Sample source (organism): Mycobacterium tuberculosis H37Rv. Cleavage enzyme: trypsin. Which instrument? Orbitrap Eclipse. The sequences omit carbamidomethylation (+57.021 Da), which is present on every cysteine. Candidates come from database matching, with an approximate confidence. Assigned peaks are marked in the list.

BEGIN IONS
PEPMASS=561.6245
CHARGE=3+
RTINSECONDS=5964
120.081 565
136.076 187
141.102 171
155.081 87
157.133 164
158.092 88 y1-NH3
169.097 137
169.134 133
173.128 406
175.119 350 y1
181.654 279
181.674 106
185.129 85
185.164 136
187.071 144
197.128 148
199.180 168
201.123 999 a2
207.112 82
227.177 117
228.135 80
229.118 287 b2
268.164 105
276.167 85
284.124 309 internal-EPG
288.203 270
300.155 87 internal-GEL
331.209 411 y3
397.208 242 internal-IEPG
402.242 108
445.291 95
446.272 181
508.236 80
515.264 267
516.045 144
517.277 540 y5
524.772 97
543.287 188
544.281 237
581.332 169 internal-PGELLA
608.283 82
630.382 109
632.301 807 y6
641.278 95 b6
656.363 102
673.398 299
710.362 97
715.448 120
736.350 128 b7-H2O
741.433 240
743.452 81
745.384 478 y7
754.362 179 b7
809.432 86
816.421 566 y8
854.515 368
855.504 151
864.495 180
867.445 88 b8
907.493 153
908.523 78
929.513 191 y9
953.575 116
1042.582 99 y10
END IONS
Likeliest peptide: DIEPGELLAIDADGVR (confidence 99%)
Share of listed intensity explained: 46% | Backbone bonds with an ion: 9 of 15 | Protein: Amidophosphoribosyltransferase (purF, P9WHQ7) | Order not fixed by the main ion series: D1-I2, E3-E6, A12-D13, G14-V15